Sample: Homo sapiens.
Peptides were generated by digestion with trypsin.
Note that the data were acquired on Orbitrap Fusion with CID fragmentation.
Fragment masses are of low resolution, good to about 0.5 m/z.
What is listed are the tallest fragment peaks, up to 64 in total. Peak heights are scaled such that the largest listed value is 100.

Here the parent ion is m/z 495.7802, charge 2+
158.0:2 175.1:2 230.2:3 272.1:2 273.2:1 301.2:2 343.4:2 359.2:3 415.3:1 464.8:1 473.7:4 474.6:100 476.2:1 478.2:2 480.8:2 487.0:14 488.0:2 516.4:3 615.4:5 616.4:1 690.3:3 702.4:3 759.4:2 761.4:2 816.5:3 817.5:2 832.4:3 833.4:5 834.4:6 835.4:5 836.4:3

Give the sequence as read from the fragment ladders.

The neutral mass of the precursor (m/z 495.7802, 2+) is 989.546 Da.

b series read N-terminus first; origin at a proton (1.007):
b1 301.2: +300.2 = A with the terminal +229.16
b2 415.3: +114.1 = N
b3 516.4: +101.1 = T
b4 615.4: +99.0 = V
b5 702.4: +87.0 = S
b6 759.4: +57.0 = G
b7 816.5: +57.1 = G
The gap from the last b ion to the whole peptide (MH+, less water) is 156.0, which corresponds to R

(tmt)-ANTVSGGR matches; calculated mass 989.546 Da.

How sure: confident, 99%
Annotation:
mz,ion
175.1,y1
301.2,b1
359.2,y4-NH3
415.3,b2
487.0,parent-H2O++
516.4,b3
615.4,b4
616.4,b4 M+1
690.3,y7
702.4,b5
759.4,b6
816.5,b7
817.5,b7 M+1